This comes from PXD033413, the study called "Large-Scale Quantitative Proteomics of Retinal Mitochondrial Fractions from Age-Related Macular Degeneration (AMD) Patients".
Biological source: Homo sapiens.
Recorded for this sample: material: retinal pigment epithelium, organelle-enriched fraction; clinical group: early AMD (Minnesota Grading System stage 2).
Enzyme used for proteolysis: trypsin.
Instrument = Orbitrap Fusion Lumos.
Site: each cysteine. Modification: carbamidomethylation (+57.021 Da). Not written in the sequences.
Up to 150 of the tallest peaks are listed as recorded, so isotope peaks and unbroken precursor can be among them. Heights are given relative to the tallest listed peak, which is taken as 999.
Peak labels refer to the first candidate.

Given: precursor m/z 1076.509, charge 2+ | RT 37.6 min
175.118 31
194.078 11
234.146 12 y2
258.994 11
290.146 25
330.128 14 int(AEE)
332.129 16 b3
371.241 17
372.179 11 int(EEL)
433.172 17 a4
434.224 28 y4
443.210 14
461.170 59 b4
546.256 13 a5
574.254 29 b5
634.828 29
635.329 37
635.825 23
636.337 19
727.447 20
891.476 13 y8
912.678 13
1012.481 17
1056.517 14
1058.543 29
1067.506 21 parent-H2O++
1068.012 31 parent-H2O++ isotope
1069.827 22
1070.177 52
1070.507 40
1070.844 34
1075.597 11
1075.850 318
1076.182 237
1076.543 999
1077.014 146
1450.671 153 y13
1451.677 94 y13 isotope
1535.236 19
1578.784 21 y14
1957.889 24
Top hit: MAEELKPMDTDKESIAESK
Certainty: highly likely
Chemical formula: C89H150N22O35S2 | Monoisotopic mass: 2151.0075 Da | Intensity explained: 19% | Residues whose order the peaks leave open: M1-E3, P7-D11, K12-I15, A16-E17, S18-K19